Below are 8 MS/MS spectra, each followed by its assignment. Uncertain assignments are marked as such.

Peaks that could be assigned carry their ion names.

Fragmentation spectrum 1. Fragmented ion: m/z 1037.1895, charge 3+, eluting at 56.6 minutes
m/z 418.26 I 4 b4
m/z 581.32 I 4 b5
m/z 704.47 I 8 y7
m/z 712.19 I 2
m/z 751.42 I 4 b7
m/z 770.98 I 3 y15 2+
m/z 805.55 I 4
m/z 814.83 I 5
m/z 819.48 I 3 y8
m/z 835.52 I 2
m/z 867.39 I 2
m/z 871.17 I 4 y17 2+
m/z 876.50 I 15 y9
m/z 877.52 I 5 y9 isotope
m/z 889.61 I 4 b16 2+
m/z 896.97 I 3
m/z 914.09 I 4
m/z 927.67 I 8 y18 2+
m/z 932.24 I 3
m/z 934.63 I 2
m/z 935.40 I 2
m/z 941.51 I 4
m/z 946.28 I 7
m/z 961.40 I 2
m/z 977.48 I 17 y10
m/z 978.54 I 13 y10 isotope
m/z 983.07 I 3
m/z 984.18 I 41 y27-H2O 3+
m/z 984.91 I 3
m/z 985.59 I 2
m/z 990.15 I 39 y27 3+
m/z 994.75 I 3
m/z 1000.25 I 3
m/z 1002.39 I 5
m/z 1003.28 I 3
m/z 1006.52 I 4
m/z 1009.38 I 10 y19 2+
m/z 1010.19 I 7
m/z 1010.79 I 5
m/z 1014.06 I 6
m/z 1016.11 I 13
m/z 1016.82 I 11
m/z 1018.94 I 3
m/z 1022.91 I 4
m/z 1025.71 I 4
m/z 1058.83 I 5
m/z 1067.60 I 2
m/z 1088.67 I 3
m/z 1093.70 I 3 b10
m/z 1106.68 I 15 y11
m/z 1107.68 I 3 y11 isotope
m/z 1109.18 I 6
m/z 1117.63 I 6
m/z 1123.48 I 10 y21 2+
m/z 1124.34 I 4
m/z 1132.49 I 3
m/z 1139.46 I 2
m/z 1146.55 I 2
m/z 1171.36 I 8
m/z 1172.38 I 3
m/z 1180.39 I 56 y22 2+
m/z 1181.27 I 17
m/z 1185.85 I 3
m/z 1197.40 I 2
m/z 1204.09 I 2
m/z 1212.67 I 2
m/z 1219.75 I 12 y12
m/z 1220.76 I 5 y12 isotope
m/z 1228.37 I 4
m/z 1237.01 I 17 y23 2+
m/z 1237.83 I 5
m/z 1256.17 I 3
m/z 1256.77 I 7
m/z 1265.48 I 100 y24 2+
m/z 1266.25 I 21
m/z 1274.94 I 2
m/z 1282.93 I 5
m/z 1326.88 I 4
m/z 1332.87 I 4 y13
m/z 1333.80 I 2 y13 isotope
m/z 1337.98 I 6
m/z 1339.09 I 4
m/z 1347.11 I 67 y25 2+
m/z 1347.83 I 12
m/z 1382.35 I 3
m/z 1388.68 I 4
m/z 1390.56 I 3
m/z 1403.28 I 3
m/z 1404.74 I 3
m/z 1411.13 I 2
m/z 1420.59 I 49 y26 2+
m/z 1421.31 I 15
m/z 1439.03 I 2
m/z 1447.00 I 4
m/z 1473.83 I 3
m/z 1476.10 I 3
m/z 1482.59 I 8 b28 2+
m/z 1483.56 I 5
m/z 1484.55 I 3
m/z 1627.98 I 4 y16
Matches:
#1 AAQM(+15.99)YGINEVYLISHALLETGN(+0.98)GTSQLAK [0.95]

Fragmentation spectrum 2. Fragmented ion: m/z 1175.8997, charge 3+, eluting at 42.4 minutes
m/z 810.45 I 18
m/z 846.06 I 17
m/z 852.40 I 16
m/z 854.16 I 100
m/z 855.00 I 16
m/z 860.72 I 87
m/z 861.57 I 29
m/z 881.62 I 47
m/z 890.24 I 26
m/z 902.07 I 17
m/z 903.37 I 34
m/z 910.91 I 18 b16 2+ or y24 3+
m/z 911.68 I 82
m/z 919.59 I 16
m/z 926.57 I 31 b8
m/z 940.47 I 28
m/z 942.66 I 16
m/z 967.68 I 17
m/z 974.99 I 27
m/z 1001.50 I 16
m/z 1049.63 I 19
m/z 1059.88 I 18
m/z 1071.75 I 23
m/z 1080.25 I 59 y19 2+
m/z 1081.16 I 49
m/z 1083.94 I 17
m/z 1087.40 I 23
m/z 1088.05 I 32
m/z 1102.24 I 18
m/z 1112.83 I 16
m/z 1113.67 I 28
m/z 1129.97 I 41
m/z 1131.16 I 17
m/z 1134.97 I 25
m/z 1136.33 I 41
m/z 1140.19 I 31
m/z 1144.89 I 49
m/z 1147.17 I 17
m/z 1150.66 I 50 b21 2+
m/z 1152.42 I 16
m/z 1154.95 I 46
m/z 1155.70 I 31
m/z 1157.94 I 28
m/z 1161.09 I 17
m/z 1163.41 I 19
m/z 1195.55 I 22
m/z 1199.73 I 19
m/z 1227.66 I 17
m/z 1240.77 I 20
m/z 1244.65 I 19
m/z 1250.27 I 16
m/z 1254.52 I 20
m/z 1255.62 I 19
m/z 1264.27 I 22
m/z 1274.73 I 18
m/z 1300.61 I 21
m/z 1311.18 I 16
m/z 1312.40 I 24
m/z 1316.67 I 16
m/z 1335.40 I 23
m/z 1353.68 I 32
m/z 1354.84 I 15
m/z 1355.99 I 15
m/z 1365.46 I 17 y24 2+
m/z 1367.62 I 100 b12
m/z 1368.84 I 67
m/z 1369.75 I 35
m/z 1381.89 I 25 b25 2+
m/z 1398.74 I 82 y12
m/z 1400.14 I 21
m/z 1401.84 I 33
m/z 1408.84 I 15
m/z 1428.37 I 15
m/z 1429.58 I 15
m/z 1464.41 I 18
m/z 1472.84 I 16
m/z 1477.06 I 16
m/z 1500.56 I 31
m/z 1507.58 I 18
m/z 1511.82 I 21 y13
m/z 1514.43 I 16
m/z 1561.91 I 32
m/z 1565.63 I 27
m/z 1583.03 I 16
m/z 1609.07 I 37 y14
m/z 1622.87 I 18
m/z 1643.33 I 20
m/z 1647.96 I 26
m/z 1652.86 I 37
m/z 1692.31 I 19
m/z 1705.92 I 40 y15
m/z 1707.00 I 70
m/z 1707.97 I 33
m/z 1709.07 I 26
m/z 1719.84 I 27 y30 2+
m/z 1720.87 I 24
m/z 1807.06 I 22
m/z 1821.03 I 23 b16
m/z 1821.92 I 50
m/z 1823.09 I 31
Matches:
#1 SHC(+57.02)IAEVEKD(+14.02)AIPENLPPLTADFAEDKDVC(+57.02)K [0.30]
#2 SHC(+57.02)IAEVE(+14.02)KDAIPENLPPLTADFAEDKDVC(+57.02)K [0.20]
#3 SHC(+57.02)IAEVEK(+14.02)DAIPENLPPLTADFAEDKDVC(+57.02)K [0.20]
#4 SHC(+57.02)IAE(+14.02)VEKDAIPENLPPLTADFAEDKDVC(+57.02)K [0.10]
These differ only in where the modification sits.

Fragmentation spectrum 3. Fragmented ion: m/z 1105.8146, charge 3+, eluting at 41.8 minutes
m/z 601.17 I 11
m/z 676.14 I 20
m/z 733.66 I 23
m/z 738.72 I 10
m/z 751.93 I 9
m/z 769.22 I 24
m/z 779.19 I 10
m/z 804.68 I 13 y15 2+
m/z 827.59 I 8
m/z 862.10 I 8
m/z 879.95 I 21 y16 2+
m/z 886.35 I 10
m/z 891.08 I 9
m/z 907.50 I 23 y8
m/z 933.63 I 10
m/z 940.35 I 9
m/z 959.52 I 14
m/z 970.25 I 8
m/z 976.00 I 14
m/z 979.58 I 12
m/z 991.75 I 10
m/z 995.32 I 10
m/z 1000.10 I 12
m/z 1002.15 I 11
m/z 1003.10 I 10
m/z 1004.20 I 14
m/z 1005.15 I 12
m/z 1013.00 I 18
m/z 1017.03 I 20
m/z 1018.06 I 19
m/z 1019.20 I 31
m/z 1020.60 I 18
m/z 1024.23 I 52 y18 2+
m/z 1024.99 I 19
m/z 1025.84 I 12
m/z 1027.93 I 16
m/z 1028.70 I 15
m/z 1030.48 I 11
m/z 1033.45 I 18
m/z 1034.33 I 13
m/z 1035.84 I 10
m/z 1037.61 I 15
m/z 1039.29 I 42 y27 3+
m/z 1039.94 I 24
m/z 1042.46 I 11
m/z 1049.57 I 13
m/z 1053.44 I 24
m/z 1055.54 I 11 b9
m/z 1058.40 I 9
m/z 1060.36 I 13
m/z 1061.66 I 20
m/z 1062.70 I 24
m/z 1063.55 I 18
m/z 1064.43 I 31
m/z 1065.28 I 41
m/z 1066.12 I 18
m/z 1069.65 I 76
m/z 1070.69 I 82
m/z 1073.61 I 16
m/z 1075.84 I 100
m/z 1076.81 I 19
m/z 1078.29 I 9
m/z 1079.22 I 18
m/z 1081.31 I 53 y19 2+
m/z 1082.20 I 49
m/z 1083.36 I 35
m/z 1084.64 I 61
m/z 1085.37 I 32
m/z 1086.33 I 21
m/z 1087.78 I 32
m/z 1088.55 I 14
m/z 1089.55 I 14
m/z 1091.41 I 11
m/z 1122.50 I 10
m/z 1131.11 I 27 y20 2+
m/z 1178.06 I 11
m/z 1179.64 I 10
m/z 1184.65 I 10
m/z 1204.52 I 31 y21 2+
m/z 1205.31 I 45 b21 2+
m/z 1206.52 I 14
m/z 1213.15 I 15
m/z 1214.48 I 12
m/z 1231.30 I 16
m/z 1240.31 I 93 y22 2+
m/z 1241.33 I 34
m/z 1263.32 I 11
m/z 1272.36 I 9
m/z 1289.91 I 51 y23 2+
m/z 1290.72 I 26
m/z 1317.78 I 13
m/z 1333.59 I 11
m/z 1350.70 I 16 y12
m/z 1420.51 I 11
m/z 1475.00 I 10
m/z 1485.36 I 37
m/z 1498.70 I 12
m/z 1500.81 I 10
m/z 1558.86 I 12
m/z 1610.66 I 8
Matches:
#1 TVM(+15.99)ENFVAFVDKC(+57.02)C(+47.98)AADDKEAC(+57.02)FAVEGPK [0.85]

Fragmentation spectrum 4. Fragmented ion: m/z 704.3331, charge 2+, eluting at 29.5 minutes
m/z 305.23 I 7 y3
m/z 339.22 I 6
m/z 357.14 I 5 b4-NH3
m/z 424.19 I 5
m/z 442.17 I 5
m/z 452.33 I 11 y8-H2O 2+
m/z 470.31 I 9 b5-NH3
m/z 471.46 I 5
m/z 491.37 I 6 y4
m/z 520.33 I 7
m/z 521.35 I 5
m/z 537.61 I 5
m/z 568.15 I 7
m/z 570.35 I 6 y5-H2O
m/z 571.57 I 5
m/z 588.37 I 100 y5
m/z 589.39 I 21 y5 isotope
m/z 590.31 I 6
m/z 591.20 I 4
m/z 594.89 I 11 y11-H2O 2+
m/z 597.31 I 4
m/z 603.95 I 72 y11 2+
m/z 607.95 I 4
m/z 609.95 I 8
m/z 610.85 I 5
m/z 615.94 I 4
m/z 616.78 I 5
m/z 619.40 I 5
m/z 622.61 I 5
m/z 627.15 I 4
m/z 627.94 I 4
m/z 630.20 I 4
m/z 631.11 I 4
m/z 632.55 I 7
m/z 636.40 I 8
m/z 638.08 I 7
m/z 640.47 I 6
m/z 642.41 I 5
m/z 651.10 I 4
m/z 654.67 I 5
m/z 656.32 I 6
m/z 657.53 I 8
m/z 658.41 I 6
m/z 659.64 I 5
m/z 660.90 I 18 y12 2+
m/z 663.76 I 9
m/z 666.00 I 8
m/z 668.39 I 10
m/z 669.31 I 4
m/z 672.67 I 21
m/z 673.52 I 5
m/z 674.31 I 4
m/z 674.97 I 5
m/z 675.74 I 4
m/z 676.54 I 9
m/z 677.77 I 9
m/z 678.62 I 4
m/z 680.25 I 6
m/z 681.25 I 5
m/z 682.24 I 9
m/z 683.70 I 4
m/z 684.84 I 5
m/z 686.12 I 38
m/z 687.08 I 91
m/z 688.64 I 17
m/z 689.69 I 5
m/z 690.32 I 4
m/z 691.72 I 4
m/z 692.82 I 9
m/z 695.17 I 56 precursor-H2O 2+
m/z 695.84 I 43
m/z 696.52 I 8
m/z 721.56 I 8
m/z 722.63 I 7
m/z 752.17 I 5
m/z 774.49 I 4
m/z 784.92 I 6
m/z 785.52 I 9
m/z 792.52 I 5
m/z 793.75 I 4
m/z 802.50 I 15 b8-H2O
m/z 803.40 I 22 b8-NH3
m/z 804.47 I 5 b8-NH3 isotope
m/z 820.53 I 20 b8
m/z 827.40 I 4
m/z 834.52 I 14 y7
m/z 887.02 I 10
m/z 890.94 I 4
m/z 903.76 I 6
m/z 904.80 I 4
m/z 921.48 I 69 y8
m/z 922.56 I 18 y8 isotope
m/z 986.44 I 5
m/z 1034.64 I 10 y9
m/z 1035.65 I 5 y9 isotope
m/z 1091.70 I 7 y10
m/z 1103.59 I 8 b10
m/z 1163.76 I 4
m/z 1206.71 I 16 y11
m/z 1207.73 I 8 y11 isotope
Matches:
#1 SNN(+0.98)GLSM(+15.99)VPWGTK [0.98]

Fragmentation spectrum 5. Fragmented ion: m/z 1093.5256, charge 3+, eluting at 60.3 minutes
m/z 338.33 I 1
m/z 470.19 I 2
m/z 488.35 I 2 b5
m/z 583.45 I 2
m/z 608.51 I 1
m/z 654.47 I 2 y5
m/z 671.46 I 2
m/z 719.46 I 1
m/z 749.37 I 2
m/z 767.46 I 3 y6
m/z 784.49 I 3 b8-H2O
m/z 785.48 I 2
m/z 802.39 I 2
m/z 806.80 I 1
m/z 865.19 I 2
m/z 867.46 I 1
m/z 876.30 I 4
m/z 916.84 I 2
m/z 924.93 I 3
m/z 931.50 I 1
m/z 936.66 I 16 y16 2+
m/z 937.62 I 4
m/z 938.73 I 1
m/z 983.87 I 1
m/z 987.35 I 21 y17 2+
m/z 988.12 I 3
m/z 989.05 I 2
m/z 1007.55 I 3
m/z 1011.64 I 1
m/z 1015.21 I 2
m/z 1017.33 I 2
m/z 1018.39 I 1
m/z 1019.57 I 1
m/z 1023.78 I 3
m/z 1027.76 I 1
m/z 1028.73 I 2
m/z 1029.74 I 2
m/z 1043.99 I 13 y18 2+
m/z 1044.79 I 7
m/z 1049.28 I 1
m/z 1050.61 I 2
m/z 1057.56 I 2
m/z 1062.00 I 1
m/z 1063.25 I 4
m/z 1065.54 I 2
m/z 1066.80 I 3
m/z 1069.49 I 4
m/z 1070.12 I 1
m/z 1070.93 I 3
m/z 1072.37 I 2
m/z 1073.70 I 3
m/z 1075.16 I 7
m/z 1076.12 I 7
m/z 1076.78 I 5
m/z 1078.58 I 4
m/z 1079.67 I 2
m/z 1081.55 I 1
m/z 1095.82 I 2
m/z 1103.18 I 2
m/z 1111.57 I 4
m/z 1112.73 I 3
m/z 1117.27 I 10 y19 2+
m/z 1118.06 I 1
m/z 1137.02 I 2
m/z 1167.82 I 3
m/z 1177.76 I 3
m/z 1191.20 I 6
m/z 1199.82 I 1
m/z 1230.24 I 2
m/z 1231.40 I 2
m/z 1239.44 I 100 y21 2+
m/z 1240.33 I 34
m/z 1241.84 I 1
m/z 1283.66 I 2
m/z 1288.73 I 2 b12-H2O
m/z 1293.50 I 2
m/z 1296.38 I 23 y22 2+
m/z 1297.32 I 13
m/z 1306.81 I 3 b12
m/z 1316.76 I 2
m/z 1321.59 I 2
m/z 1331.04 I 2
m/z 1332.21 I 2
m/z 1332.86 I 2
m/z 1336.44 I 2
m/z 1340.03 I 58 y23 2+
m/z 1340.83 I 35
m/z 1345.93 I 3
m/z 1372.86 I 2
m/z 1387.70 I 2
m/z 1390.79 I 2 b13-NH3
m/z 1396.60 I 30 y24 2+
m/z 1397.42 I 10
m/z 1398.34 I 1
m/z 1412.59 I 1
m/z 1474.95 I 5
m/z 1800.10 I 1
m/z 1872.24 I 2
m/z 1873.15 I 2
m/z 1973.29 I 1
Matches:
#1 SEN(+0.98)GVISNPFFLTPEESVYEAEALMGKYR [0.65]
#2 SENGVISN(+0.98)PFFLTPEESVYEAEALMGKYR [0.20]
These differ only in where the modification sits.

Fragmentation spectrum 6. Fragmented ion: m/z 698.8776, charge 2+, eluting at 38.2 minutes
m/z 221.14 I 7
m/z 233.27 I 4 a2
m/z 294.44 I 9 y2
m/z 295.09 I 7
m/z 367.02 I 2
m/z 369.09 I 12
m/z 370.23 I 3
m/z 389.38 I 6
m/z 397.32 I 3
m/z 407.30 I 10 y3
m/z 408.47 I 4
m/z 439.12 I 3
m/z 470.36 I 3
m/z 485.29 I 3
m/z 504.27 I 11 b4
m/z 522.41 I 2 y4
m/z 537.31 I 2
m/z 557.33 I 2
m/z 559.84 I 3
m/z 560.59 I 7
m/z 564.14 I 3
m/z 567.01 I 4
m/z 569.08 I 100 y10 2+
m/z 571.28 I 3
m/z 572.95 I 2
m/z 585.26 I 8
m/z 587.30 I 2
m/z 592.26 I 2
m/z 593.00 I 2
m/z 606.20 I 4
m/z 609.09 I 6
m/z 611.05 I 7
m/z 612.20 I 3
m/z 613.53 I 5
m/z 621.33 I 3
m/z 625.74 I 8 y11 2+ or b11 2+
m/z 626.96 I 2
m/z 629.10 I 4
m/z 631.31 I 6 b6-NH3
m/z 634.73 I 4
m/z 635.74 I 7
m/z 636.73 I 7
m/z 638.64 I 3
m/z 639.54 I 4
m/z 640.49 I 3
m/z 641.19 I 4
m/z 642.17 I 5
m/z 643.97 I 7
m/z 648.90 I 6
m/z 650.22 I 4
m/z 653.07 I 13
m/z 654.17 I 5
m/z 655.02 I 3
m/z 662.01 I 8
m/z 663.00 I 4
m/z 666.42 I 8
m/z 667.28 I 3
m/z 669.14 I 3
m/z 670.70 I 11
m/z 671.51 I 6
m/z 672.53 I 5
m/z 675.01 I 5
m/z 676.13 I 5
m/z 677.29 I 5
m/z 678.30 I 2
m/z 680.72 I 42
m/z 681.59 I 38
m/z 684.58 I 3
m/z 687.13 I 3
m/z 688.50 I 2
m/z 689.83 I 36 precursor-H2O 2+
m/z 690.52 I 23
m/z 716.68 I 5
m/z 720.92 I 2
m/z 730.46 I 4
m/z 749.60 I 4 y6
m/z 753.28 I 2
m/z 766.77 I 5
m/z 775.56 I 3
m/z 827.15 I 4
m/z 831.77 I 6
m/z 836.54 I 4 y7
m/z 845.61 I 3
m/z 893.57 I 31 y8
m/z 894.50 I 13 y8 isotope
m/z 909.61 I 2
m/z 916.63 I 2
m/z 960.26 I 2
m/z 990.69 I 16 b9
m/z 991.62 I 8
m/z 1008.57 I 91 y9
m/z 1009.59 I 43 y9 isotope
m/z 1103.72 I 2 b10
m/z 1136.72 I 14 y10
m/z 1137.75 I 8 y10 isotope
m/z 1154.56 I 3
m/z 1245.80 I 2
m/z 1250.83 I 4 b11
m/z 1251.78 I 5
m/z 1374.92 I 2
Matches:
#1 FLKN(+0.98)GSNLDLFK [0.95]

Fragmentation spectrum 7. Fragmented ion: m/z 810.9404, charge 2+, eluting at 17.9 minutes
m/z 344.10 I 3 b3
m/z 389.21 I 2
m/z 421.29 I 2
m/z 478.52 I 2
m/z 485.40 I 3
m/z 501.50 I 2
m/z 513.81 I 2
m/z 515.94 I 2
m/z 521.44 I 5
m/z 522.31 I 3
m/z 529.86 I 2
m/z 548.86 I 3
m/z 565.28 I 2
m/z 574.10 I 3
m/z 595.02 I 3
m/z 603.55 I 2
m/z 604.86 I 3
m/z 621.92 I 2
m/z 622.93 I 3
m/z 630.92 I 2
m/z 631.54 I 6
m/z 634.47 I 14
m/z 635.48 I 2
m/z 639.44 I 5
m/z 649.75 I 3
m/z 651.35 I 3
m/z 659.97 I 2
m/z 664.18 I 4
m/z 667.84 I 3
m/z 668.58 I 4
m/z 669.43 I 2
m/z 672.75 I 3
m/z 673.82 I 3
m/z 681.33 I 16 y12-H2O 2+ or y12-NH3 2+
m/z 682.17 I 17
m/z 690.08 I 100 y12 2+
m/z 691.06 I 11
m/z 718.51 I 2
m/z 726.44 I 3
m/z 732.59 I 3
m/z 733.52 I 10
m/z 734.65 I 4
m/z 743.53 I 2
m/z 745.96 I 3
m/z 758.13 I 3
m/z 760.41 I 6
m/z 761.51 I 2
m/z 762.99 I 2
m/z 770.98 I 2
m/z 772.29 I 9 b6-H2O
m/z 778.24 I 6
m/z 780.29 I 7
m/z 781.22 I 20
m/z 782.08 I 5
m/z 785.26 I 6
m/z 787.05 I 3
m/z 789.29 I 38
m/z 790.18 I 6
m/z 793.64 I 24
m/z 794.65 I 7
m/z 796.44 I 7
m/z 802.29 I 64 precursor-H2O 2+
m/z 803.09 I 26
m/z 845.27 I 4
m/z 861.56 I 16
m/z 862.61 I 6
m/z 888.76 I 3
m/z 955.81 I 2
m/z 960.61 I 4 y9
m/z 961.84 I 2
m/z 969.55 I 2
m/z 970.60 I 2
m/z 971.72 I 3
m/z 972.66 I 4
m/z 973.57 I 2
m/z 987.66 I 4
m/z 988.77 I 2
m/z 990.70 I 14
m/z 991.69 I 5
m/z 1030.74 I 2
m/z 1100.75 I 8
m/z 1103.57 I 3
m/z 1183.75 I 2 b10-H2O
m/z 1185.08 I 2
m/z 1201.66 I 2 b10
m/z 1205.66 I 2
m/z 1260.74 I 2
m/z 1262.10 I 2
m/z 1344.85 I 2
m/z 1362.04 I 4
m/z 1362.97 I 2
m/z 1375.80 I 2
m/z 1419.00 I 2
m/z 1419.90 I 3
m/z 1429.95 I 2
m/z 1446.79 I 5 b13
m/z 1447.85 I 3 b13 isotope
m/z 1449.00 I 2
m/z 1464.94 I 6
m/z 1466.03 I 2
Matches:
#1 IETM(+15.99)R(+14.02)EKVLASSAR [0.75]
#2 IETM(+15.99)RE(+14.02)KVLASSAR [0.10]
These differ only in where the modification sits.

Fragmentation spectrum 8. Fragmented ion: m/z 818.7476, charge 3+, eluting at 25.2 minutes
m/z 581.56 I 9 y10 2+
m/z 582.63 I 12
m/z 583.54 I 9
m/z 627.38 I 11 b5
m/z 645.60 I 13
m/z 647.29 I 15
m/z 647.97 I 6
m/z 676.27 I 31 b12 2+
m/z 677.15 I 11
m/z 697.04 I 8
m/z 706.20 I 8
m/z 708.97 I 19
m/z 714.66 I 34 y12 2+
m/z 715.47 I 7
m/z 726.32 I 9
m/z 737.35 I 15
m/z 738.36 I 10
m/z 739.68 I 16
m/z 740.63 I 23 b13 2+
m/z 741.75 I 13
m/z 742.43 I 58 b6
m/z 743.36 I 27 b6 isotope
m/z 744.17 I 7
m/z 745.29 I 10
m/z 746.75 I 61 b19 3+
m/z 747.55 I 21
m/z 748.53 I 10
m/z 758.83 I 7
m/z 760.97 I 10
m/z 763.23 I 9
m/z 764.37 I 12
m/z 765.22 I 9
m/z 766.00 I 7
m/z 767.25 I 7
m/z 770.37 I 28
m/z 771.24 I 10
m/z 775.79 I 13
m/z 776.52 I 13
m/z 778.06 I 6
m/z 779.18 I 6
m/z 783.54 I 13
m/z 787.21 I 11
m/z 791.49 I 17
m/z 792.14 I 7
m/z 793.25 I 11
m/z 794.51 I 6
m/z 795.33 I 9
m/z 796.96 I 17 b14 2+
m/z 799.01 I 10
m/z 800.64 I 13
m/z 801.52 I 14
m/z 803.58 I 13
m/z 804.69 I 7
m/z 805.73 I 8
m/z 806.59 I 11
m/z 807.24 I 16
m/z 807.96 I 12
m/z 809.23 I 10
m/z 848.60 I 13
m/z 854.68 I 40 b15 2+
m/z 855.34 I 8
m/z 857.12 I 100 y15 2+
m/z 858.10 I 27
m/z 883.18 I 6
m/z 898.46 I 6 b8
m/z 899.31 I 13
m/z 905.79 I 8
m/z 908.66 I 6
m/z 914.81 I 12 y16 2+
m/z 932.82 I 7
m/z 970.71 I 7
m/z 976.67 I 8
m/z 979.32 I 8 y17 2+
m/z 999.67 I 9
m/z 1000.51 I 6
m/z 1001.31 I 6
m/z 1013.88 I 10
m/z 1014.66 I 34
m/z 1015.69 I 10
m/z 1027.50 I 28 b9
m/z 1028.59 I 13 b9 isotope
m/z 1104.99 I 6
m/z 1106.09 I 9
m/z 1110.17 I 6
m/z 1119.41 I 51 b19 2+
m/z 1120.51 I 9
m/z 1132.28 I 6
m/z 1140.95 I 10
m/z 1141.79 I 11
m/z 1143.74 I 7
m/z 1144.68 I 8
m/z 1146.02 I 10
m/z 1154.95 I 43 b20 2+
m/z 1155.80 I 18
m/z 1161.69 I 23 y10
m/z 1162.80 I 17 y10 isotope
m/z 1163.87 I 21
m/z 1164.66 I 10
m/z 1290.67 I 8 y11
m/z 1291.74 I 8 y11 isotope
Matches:
#1 RLVEEN(+0.98)GVEHEGELDRYPLAK [0.98]

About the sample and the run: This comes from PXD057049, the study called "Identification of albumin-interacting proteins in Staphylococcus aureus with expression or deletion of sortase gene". Biological source: Staphylococcus aureus. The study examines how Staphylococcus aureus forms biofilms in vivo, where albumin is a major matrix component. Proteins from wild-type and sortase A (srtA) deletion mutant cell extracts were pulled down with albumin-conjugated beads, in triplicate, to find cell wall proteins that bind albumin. Experimental condition: genotype: wild type; treatment: albumin bait; extract: albumin pull-down. The digest was prepared with trypsin. Acquisition details: instrument LTQ Orbitrap Elite, fragmentation CID. Fragments were measured at unit resolution, so match them within 0.5 m/z.